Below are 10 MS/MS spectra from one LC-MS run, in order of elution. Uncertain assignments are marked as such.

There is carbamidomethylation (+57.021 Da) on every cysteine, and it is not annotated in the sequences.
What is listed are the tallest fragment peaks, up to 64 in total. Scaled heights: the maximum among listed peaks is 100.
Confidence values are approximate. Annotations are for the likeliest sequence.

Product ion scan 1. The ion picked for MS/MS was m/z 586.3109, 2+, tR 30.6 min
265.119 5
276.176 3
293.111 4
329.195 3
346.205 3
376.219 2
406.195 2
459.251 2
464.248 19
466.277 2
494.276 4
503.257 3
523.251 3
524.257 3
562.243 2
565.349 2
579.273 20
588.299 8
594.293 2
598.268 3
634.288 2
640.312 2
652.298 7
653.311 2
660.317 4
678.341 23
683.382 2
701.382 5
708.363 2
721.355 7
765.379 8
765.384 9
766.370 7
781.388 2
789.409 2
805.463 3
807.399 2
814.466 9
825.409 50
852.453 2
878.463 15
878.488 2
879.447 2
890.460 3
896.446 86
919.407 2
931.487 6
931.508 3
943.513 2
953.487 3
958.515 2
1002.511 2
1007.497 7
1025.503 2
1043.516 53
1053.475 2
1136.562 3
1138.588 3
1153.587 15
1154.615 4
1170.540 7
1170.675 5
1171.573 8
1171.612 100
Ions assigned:
ion	m/z
b3-H2O	329.195
y4	464.248
b4	494.276
y5-NH3	562.243
y5	579.273
y6	678.341
y7-H2O	807.399
y7	825.409
y8	896.446
y9-H2O	1025.503
y9	1043.516
precursor	1171.612
Peptide: KFAFVDTTSR (99%)
Calculated mass: 1170.6033 Da
Neutral mass: 1170.607 Da
Stretches of unproven order: T7-R10
Further peaks fit a co-eluting peptide: YELLEM[Oxidation]QTK/2 at m/z 585.79, with b2 293.111, y3 376.219, b3 406.195, y4 523.251, y5 652.298, y6 765.379, y7 878.463

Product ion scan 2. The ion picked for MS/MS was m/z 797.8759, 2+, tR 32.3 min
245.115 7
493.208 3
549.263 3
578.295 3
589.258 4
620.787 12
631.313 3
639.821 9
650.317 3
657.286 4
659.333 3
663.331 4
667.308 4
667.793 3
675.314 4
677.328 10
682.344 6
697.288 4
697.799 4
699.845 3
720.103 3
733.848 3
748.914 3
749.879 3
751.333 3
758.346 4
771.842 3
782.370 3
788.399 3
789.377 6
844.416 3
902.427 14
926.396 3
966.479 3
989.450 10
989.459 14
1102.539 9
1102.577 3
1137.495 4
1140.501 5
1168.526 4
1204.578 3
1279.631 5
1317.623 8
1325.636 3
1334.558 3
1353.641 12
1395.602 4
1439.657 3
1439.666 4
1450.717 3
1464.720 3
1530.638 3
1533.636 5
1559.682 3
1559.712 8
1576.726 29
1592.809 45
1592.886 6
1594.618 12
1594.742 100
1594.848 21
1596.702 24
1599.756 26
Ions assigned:
ion	m/z
b5	493.208
b6-NH3	589.258
y13-H2O^2+	650.317
y13^2+	659.333
b7-H2O	675.314
y6	682.344
y8	902.427
y9	989.459
y10	1102.539
y13	1317.623
precursor	1594.742
Peptide: YNGGTISGYDTYGVK (90%)
Calculated mass: 1593.7311 Da
Neutral mass: 1593.737 Da
Stretches of unproven order: Y1-N2, G3-T5, G8-Y9, D10-K15

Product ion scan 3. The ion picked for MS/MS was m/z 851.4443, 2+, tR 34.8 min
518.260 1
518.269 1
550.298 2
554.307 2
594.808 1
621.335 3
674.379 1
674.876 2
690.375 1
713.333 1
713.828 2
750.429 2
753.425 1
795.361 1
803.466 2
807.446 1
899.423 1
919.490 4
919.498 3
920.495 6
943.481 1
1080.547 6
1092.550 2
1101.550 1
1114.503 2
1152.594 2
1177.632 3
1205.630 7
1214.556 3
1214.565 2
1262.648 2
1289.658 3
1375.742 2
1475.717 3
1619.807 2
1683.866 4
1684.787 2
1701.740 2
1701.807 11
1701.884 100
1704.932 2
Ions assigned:
ion	m/z
b5	550.298
b6	621.335
y6	690.375
y7	803.466
b8	899.423
y10	1152.594
y11	1289.658
y13	1475.717
precursor	1701.884
Peptide: LLGEHAYDIQINSTK (90%)
Calculated mass: 1700.8733 Da
Neutral mass: 1700.874 Da
Stretches of unproven order: G3-E4, Y7-D8, Q10-K15

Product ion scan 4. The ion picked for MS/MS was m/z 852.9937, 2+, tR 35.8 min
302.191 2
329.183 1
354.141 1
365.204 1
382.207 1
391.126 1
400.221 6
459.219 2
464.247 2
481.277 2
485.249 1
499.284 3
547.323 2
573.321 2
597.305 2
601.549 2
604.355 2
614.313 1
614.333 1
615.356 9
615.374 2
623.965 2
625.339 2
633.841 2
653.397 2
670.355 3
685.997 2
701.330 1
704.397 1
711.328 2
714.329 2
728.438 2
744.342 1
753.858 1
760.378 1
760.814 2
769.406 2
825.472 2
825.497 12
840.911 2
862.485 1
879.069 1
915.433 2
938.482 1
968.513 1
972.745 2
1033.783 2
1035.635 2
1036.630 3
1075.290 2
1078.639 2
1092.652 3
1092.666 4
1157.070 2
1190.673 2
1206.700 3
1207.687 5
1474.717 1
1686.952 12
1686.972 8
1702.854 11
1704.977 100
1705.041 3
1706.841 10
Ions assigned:
ion	m/z
b5-H2O	382.207
b5	400.221
b6-H2O	481.277
b6	499.284
y5	615.356
y12^2+	653.397
b8	670.355
y6	728.438
y7	825.497
b10-H2O	862.485
y9	1035.635
y10	1092.652
y11	1206.700
precursor	1704.977
Peptide: ATGAVVNGPIPLPTNKR (90%)
Calculated mass: 1703.9683 Da
Neutral mass: 1703.973 Da
Stretches of unproven order: A1-V5, P9-I10, P13-R17

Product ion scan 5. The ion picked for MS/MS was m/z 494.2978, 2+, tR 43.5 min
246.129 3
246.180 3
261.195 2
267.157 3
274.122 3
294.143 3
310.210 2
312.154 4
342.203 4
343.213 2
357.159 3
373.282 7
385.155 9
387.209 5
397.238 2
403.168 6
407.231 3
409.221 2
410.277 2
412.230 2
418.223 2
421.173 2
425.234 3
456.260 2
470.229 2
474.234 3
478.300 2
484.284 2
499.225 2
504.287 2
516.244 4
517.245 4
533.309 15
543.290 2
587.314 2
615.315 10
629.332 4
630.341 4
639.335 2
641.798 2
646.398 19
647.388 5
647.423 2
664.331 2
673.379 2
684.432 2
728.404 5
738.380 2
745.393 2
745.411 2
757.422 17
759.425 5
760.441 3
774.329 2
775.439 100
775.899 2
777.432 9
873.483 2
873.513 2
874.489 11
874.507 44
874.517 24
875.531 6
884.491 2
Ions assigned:
ion	m/z
int(IC-CO)	246.129
y4^2+	267.157
int(IC)	274.122
b3	342.203
y3	373.282
int(EIC-H2O)	385.155
int(ICI)	387.209
int(EIC)	403.168
y4	533.309
b5	615.315
y5	646.398
b6	728.404
y6-H2O	757.422
y6	775.439
y7	874.507
Peptide: IVEICILK (99%)
Calculated mass: 986.5834 Da
Neutral mass: 986.581 Da
Stretches of unproven order: L7-K8

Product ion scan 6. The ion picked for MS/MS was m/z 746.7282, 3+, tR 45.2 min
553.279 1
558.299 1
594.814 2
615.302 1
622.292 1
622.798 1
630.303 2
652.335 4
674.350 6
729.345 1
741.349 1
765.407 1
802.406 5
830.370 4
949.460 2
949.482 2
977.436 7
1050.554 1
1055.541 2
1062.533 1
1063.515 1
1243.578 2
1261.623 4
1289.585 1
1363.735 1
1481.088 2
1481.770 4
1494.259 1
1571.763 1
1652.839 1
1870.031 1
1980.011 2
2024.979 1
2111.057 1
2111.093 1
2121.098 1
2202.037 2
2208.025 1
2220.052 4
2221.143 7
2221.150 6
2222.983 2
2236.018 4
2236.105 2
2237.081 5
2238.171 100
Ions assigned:
ion	m/z
b10^2+	594.814
b5	615.302
y5	652.335
y6	765.407
y9	1050.554
y18^2+	1055.541
y12	1363.735
precursor	2238.171
Peptide: KEEVEIFNKADGLIFQTEK (90%)
Calculated mass: 2237.1580 Da
Neutral mass: 2237.163 Da
Stretches of unproven order: E2-E5, I6-F7, N8-A10, D11-L13, F15-K19

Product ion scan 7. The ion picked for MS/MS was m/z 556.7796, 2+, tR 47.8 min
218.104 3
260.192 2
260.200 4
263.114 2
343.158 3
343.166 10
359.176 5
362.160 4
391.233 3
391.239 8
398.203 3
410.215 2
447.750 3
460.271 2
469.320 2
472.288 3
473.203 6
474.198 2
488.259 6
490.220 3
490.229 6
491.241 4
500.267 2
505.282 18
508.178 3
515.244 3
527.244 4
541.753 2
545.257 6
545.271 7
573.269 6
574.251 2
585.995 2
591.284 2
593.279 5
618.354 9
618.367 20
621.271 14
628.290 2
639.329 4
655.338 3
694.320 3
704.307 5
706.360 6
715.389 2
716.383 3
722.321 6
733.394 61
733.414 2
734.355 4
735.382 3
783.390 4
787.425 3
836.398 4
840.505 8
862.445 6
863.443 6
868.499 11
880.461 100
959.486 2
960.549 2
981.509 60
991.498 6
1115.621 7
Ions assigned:
ion	m/z
y2	260.200
int(INM)	359.176
y3	391.239
y4-NH3	488.259
int(FDIN)	490.229
y4	505.282
y5	618.367
a6	694.320
b6-H2O	704.307
y6-H2O	715.389
b6	722.321
y6	733.394
y7-H2O	862.445
y7-NH3	863.443
y7	880.461
y8	981.509
Peptide: MTFDINMIK (99%)
Calculated mass: 1111.5406 Da
Neutral mass: 1111.545 Da
Stretches of unproven order: I8-K9

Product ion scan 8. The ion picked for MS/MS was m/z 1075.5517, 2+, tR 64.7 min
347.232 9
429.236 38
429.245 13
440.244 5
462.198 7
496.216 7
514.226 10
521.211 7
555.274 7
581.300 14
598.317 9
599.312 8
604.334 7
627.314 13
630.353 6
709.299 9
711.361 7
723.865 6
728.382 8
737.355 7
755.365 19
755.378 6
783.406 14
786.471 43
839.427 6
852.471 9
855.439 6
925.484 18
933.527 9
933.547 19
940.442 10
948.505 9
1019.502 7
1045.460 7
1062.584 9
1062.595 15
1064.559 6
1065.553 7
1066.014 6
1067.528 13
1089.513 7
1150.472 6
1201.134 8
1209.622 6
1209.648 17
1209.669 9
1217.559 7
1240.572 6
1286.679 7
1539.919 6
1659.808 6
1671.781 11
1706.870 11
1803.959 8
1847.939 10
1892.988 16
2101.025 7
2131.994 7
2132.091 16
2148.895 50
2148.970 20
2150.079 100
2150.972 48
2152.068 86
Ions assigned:
ion	m/z
y3	347.232
b5-H2O	496.216
b5	514.226
a6	599.312
b6	627.314
b7-H2O	737.355
b7	755.365
y7	786.471
y8	933.547
y9	1062.584
y10	1209.648
b10	1217.559
y15-H2O	1803.959
y16	1892.988
precursor	2150.079
Peptide: EQAQGIQWFEFPTQILSK (99%)
Calculated mass: 2149.0844 Da
Neutral mass: 2149.089 Da
Stretches of unproven order: E1-Q2, A3-G5, P12-I15, L16-K18

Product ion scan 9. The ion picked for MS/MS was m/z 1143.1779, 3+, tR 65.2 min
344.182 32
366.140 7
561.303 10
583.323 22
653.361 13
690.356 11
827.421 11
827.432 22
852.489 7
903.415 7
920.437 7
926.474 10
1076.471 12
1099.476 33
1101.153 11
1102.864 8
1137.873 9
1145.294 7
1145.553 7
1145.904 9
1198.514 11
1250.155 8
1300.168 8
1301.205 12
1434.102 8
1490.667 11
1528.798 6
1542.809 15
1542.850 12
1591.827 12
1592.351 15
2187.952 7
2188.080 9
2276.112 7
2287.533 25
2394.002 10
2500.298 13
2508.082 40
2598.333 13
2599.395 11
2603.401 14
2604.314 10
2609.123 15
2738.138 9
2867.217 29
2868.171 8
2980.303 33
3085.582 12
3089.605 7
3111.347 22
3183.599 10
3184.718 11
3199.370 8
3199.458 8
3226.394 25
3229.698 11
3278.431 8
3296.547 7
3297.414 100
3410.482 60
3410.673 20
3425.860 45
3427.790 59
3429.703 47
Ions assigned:
ion	m/z
y5	561.303
y6	690.356
y8-NH3	903.415
y8	920.437
y10-NH3	1145.553
b23^2+	1434.102
b24^2+	1490.667
b20	2508.082
b21	2609.123
b22	2738.138
b23	2867.217
b24	2980.303
b25	3111.347
b27-H2O	3278.431
Peptide: MLERFEEDDDVQNVYHNMEITEELMNAL (60%)
Neutral mass: 3426.512 Da

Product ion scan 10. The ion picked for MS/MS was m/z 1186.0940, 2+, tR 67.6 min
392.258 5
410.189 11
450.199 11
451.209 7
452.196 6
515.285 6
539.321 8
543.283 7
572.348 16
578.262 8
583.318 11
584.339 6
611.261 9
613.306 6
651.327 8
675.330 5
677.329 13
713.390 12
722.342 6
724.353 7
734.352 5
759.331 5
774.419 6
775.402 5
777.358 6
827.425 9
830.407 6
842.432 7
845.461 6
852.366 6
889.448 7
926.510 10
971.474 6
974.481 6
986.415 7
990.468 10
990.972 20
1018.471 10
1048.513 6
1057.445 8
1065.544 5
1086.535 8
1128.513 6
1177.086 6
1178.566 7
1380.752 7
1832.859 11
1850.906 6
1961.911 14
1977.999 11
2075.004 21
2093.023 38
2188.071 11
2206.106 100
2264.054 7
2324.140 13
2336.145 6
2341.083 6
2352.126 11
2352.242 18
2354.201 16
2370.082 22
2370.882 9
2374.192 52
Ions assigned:
ion	m/z
y3	392.258
y4	539.321
b7-NH3	759.331
b8	889.448
b17^2+	990.468
b17^2+ isotope	990.972
b9	1018.471
precursor-H2O^2+	1177.086
b16	1832.859
b17-H2O	1961.911
b18-H2O	2075.004
b18	2093.023
b19-H2O	2188.071
b19	2206.106
Peptide: LESGQNFIENEDKTNLFLLF (90%)
Calculated mass: 2370.1743 Da
Neutral mass: 2370.173 Da
Stretches of unproven order: L1-I8, N10-L16
Further peaks fit a co-eluting peptide: FTLPIPLAEVQGNPTIVQNPGY/2 at m/z 1184.63, with y4 450.199, b5 572.348, y6 677.329, b13 1380.752

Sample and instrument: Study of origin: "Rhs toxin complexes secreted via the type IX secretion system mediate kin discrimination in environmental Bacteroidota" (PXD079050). Sample species: Chryseobacterium nematophagum. Conditions of this sample: material: culture supernatant (secreted proteins); time: overnight culture; extract: TCA precipitation. Peptides were generated by digestion with trypsin. Mass spectrometer used: timsTOF HT.